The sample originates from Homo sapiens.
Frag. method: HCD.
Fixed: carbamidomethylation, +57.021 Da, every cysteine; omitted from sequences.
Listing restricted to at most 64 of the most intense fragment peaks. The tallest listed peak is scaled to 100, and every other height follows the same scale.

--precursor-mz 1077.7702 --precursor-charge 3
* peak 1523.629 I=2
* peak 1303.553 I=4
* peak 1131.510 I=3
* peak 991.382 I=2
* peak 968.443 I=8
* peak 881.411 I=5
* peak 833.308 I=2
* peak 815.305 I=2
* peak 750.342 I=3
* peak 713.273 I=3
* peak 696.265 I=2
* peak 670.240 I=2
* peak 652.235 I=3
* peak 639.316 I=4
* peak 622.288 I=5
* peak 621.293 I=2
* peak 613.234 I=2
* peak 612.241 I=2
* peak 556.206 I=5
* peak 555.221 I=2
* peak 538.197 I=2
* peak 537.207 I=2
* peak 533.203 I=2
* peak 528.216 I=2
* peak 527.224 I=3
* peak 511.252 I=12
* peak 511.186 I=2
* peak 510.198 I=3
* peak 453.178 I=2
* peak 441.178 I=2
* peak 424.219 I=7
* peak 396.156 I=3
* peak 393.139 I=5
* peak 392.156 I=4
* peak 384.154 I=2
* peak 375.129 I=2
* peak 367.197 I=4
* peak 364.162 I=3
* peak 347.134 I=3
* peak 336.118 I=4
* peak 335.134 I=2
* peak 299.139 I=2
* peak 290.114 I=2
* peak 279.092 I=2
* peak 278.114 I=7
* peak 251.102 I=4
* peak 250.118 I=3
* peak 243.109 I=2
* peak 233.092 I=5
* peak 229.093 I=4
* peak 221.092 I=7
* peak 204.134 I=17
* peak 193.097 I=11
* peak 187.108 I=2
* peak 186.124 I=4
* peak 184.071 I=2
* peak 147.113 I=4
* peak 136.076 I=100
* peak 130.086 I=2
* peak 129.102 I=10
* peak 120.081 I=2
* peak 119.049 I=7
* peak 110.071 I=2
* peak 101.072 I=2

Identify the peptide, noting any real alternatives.
GGYGGYDYTGYNNYYGYGDYSNQQSGYGK
Match confidence: secure

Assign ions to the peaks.
147.113 -> y1 | 204.134 -> y2 | 367.197 -> y3 | 424.219 -> y4 | 511.252 -> y5 | 639.316 -> y6 | 881.411 -> y8 | 968.443 -> y9 | 1131.510 -> y10 | 1303.553 -> y12 | 1523.629 -> y14 | 278.114 -> b3 | 335.134 -> b4 | 392.156 -> b5 | 555.221 -> b6 | 670.240 -> b7 | 833.308 -> b8 | 991.382 -> b10 | 129.102 -> y1-H2O | 130.086 -> y1-NH3 | 186.124 -> y2-H2O | 187.108 -> y2-NH3 | 621.293 -> y6-H2O | 622.288 -> y6-NH3 | 750.342 -> y7-NH3 | 537.207 -> b6-H2O | 652.235 -> b7-H2O | 815.305 -> b8-H2O | 250.118 -> a3 | 364.162 -> a5 | 527.224 -> a6 | 193.097 -> GY-CO internal | 221.092 -> GY internal | 229.093 -> NN internal | 233.092 -> YS-H2O internal | 243.109 -> NQ internal | 251.102 -> YS internal | 336.118 -> GYD internal | 384.154 -> YYG internal | 393.139 -> GGYD internal | 441.178 -> NYY internal | 101.072 -> imm(Q) | 136.076 -> imm(Y)